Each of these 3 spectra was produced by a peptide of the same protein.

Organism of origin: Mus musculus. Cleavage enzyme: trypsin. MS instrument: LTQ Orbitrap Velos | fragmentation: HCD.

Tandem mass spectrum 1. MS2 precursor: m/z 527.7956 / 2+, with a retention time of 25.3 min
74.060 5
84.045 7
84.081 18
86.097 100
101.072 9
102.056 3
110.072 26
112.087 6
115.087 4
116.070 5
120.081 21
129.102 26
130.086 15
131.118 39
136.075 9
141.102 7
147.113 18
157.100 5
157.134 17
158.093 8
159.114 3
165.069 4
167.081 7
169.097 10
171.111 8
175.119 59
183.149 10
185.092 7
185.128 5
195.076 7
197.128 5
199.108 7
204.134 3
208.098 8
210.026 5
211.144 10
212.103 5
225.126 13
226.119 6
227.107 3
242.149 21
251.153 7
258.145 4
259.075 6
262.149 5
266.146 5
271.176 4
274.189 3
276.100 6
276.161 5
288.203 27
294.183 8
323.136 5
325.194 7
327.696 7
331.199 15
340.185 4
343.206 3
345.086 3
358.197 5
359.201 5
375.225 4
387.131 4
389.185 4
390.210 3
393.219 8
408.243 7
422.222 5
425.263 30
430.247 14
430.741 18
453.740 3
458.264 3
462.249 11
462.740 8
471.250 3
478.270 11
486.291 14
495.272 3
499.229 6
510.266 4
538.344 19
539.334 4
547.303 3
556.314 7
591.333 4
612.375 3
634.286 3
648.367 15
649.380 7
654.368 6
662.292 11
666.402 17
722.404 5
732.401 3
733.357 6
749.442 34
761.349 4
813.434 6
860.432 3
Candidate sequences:
#1 LQM[Oxidation]QLHLR [firm, 99%]
Fragment matches: immonium Q-NH3 (84.05) | immonium L/I (86.10) | immonium Q (101.07) | immonium H (110.07) | immonium R-NH3 (112.09) | y1-NH3 (158.09) | y1 (175.12) | b2-NH3 (225.13) | b2 (242.15) | y2-NH3 (271.18) | y2 (288.20) | y5-NH3++ (325.19) | b3 (389.19) | y3 (425.26) | y7-NH3++ (462.74) | y7++ (471.25) | b4-H2O (499.23) | y4 (538.34) | y5-NH3 (649.38) | y5 (666.40) | y6-CH4SO (749.44) | y6 (813.43)

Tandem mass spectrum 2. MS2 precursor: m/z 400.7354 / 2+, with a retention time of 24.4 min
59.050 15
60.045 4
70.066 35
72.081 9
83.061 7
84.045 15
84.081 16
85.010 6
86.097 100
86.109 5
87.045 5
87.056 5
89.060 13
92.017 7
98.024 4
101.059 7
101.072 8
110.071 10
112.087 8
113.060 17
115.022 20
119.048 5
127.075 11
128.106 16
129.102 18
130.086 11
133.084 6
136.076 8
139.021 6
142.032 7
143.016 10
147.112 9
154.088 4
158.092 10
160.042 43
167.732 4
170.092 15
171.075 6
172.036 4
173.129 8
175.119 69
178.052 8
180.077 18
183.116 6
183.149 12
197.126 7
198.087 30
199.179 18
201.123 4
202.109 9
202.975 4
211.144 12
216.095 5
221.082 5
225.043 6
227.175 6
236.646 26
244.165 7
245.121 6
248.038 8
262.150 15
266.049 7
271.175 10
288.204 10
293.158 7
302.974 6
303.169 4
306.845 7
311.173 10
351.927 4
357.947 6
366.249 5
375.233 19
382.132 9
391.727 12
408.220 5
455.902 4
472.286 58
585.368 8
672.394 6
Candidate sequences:
#1 QSLPLSR [firm, 99%]
Fragment matches: immonium S (60.05) | immonium P (70.07) | immonium Q-NH3 (84.05) | immonium L/I (86.10) | a1 (101.07) | immonium R-NH3 (112.09) | y1-NH3 (158.09) | int. SL-CO (173.13) | y1 (175.12) | int. SL-H2O (183.12) | int. LP-CO (183.15) | b2-H2O (198.09) | int. SL (201.12) | int. LP (211.14) | b2 (216.10) | y4++ (236.65) | y2-NH3 (245.12) | y2 (262.15) | b3-H2O (311.17) | y3 (375.23) | p-H2O++ (391.73) | b4-H2O (408.22) | y4 (472.29) | y5 (585.37) | y6 (672.39)

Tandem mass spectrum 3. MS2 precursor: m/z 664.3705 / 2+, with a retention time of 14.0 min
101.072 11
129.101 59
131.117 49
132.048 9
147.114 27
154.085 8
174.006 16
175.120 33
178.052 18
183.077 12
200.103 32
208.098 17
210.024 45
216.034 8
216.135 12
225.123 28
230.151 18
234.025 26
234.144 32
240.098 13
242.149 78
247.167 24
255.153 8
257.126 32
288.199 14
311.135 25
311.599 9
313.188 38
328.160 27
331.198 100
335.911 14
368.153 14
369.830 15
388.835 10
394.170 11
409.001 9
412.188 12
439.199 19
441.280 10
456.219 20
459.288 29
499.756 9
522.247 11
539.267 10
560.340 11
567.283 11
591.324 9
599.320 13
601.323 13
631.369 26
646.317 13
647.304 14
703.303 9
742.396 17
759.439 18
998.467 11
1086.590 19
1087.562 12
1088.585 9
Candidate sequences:
#1 IQAQQQATKPSK [firm, 99%]
Fragment matches: immonium Q (101.07) | y1-H2O (129.10) | y1 (147.11) | y2-H2O (216.14) | b2-NH3 (225.12) | y2 (234.14) | b2 (242.15) | b3 (313.19) | int. QAQ (328.16) | y3 (331.20) | y4-H2O (441.28) | int. QAQQ (456.22) | y4 (459.29) | y9-NH3++ (499.76) | y5 (560.34) | b11++ (591.32) | y11-NH3++ (599.32) | y6 (631.37) | y7-NH3 (742.40) | y7 (759.44) | y10 (1086.59)

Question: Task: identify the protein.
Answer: SRC kinase signaling inhibitor 1 (Srcin1, Q9QWI6).

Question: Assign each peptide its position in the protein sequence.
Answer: QSLPLSR (232-238), LQMQLHLR (715-722), IQAQQQATKPSK (1201-1212).

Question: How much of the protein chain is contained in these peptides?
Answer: 27 of 1250 amino acid residues (2%).